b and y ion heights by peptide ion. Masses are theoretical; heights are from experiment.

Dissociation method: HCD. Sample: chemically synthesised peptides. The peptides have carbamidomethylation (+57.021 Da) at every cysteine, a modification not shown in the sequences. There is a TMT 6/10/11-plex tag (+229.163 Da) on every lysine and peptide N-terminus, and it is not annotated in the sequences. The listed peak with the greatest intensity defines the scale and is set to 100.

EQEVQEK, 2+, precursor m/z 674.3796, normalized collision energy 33
989.547	50 [y6]
972.484	63 [b6]
861.488	32 [y5]
843.441	23 [b5]
732.445	54 [y4]
715.382	53 [b4]
633.377	53 [y3]
616.314	84 [b3]
505.318	35 [y2]
487.271	33 [b2]
376.276	95 [y1]
359.213	100 [b1]

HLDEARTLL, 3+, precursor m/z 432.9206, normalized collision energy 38
930.525	2 [y8]
817.441	22 [y7]
795.420	2 [b5]
724.383	3 [b4]
702.414	19 [y6]
595.340	12 [b3]
583.330	3 [b8++]
573.372	20 [y5]
526.788	6 [b7++]
502.335	4 [y4]
480.313	5 [b2]
476.264	12 [b6++]
398.214	2 [b5++]
367.229	100 [b1]
362.695	5 [b4++]
298.174	26 [b3++]
245.186	1 [y2]
240.660	2 [b2++]
184.118	20 [b1++]
132.102	9 [y1]

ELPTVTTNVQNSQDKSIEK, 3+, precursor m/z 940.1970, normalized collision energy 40
1392.810	4 [y8]
1305.778	2 [y7]
1177.719	4 [y6]
1085.604	9 [b8]
1062.692	8 [y5]
971.561	4 [b7]
870.513	6 [b6]
769.466	13 [b5]
753.930	3 [y9++]
705.434	13 [y4]
696.909	3 [y8++]
670.397	24 [b4]
653.393	2 [y7++]
618.402	6 [y3]
569.350	5 [b3]
531.850	15 [y5++]
505.318	13 [y2]
472.297	44 [b2]
376.276	22 [y1]
359.213	100 [b1]

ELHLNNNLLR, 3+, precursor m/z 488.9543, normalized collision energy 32
856.500	30 [y7]
836.483	1 [b5]
743.416	79 [y6]
722.440	4 [b4]
629.373	33 [y5]
609.356	74 [b3]
589.330	6 [b8++]
553.825	3 [y9++]
532.788	17 [b7++]
515.330	14 [y4]
497.283	5 [y8++]
475.766	11 [b6++]
472.297	100 [b2]
428.754	3 [y7++]
418.745	19 [b5++]
401.287	9 [y3]
361.724	12 [b4++]
359.213	35 [b1]
305.182	98 [b3++]
288.203	9 [y2]
175.119	29 [y1]

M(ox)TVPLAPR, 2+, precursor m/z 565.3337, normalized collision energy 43
858.496	3 [b6]
787.459	4 [b5]
753.462	30 [y7]
652.414	100 [y6]
577.322	21 [b3]
553.346	43 [y5]
478.253	9 [b2]
456.293	2 [y4]
377.206	7 [b1]
343.209	11 [y3]
277.176	1 [y5++]
272.172	34 [y2]
175.119	37 [y1]

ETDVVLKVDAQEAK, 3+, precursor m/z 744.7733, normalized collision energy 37
989.547	19 [y7]
937.554	16 [y13++]
893.504	15 [b12++]
890.478	29 [y6]
886.508	19 [b6]
829.516	30 [y11++]
828.982	18 [b11++]
779.982	13 [y10++]
775.451	67 [y5]
773.424	34 [b5]
764.953	9 [b10++]
730.448	43 [y9++]
729.434	100 [b9++]
704.414	16 [y4]
674.356	25 [b4]
673.906	13 [y8++]
671.921	14 [b8++]
622.387	45 [b7++]
576.355	14 [y3]
575.287	81 [b3]
447.313	43 [y2]
376.276	57 [y1]
359.213	34 [b1]

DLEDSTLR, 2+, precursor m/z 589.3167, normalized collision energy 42
890.430	17 [b6]
833.436	34 [y7]
789.383	28 [b5]
720.352	8 [y6]
702.351	74 [b4]
591.310	17 [y5]
587.324	33 [b3]
476.283	95 [y4]
458.281	32 [b2]
389.251	6 [y3]
345.197	55 [b1]
288.203	11 [y2]
175.119	100 [y1]

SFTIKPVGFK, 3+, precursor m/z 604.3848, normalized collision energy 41
1133.745	3 [y6]
1035.660	4 [b5]
776.487	100 [y5]
747.976	5 [y9++]
718.439	8 [b9++]
679.434	19 [y4]
678.402	28 [b4]
674.442	7 [y8++]
644.905	4 [b8++]
616.394	8 [b7++]
580.366	46 [y3]
567.376	14 [y6++]
566.860	5 [b6++]
565.318	41 [b3]
523.344	10 [y2]
518.334	32 [b5++]
464.271	18 [b2]
376.276	79 [y1]
317.202	23 [b1]

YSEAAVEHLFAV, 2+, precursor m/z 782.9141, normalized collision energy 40
1116.552	2 [b8]
979.493	100 [b7]
850.451	51 [b6]
751.382	87 [b5]
724.375	1 [b11++]
688.856	1 [b10++]
680.345	34 [b4]
615.322	5 [b9++]
609.308	16 [b3]
558.780	42 [b8++]
480.266	5 [b2]
393.234	8 [b1]
189.123	2 [y2]

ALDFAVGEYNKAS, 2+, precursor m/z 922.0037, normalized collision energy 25
1314.689	39 [y10]
1309.663	4 [b10]
1195.620	5 [b9]
1167.621	13 [y9]
1096.584	15 [y8]
1032.556	13 [b8]
997.515	44 [y7]
940.494	5 [y6]
903.514	9 [b7]
869.482	100 [b12++]
846.492	44 [b6]
833.964	60 [b11++]
811.451	20 [y5]
747.424	24 [b5]
676.387	16 [b4]
648.388	10 [y4]
534.345	5 [y3]
529.318	84 [b3]
414.291	18 [b2]
301.207	13 [b1]